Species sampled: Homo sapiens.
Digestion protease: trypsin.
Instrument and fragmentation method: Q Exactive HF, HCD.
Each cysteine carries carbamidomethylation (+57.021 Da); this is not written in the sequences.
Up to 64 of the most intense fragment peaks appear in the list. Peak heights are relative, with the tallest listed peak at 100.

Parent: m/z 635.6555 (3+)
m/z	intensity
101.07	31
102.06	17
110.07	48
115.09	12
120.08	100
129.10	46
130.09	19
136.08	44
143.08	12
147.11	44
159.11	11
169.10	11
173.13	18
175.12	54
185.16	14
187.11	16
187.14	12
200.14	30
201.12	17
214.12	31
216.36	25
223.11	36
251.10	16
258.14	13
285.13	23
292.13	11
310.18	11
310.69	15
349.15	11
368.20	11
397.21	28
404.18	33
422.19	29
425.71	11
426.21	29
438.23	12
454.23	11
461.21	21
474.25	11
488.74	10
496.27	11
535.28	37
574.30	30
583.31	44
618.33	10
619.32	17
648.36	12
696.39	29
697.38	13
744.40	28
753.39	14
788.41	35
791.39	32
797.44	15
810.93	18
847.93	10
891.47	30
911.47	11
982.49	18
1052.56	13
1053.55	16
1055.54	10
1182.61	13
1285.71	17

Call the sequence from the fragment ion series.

The precursor, m/z 635.6555 with charge state 3+, has neutral mass 1903.945 Da.

y series, read from the C-terminus, starting from water plus a proton (19.018):
y1 147.11: +128.09 = K
y2 310.18: +163.07 = Y
y3 397.21: +87.03 = S
y4 496.27: +99.06 = V
y5 583.31: +87.04 = S
y6 696.39: +113.08 = L/I
y7 797.44: +101.05 = T
y8 911.47: +114.03 = N
y10 1055.54: +144.07 = perhaps G + S (order unknown)
The last y ion falls 849.41 short of MH+, which corresponds to a stretch that the mass alone does not identify

b ions, from the N-terminus, starting at a proton (1.007):
b2 285.13: +284.12 = perhaps F + H (order unknown)
b3 422.19: +137.06 = H
b4 535.28: +113.09 = L/I
b5 648.36: +113.08 = L/I

Across the two ladders, b 648.36 to the complement of y 1055.54: 202.06 = perhaps A + M, or D + S (order unknown)

What the steps support is [284.12]HLL[202.06][144.07]NTLSVSYK; they leave the rest open. Any L could be I.

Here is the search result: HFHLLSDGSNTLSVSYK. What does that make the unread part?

284.12: HF, 284.127 by calculation
202.06: SD, 202.059 by calculation
144.07: GS, 144.053 by calculation
Peptide mass: 1903.943 Da (calculated).

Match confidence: 99%
Fragment ions: 120.08: immonium F; 110.07: immonium H; 129.10: y1-H2O; 583.31: y5; 136.08: immonium Y; 147.11: y1; 535.28: b4; 223.11: internal SY-CO; 404.18: b3-H2O; 422.19: b3; 696.39: y6; 397.21: y3; 285.13: b2; 130.09: y1-NH3; 173.13: internal LS-CO; 201.12: internal LS; 187.11: internal SV; 251.10: internal SY; 797.44: y7; 648.36: b5; 169.10: internal SV-H2O; 454.23: b8^2; 368.20: b6^2; 159.11: internal SV-CO; 425.71: b7^2; 310.18: y2; 911.47: y8; 496.27: y4; 1055.54: y10; 488.74: b9-H2O^2